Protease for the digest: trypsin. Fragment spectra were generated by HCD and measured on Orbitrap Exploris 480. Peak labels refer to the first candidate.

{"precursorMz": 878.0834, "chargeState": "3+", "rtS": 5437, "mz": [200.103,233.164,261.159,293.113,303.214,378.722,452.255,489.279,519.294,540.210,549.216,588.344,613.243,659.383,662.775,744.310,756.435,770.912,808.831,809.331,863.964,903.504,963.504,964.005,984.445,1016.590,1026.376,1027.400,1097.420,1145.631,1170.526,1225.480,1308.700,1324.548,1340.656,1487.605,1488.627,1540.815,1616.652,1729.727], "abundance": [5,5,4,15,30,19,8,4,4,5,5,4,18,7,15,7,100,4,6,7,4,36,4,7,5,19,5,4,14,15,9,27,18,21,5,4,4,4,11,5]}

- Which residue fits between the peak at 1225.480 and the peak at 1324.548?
  The peaks are 99.068 apart, matching valine (V) with residue mass 99.068.

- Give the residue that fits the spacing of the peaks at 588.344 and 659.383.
  Measured gap 71.039 versus residue mass 71.037: a match to alanine (A).

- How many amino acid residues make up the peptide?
  The peptide has 22 residues.

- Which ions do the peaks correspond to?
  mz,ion
303.21,y2 +KR
489.28,y4 +AD
588.34,y5 +V
659.38,y6 +A
756.44,y7 +P
378.72,y7++
903.50,y8 +F
452.26,y8++
1016.59,y9 +L
1145.63,y10 +E
1308.70,y11 +Y
1026.38,b8
1097.42,b9 +A
549.22,b9++
1225.48,b10 +Q
613.24,b10++
1324.55,b11 +V
662.78,b11++
1487.61,b12 +Y
744.31,b12++
1616.65,b13 +E
808.83,b13++
1729.73,b14 +L
540.21,b9-H2O++
200.10,int. AQ
233.16,int. LF-CO
261.16,int. LF
293.11,int. YE
809.33,b13++ M+1

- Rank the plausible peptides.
  EDDYRDTMAQVYELFPAVADKR, 0.99